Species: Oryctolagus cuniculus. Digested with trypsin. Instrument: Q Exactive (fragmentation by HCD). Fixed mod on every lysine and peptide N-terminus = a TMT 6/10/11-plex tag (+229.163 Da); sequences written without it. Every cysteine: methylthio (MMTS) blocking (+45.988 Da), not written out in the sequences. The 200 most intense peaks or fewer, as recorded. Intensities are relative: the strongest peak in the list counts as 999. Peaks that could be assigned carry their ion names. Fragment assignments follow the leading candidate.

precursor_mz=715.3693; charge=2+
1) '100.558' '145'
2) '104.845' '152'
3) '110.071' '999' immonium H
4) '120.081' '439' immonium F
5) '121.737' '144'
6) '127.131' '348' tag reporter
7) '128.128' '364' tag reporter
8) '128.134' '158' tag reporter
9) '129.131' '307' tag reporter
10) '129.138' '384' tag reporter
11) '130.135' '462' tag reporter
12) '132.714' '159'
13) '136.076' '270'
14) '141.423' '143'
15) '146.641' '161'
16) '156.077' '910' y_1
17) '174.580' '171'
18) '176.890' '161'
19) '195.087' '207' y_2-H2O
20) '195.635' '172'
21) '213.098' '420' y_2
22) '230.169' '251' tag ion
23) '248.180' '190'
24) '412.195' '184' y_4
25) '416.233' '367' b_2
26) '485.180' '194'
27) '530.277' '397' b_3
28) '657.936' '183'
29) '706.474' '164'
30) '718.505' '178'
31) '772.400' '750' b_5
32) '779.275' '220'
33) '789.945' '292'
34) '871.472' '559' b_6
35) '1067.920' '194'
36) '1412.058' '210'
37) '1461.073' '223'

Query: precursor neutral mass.
It is 1428.724 Da, since (m/z − 1.00728) × 2 gives that value.

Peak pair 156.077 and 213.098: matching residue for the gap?
The interval measures 57.021 and matches glycine (G), residue mass 57.021.

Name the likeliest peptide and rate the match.
ADNIEVFAQGH (confidence 0.99)

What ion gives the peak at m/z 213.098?
m/z 213.098 is due to y_2, that is, the last 2 residues (GH), charge 1+.

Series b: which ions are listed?
b2, b3, b5 and b6.

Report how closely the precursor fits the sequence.
The theoretical value, m/z 715.3673, yields a relative error of +2.8 ppm.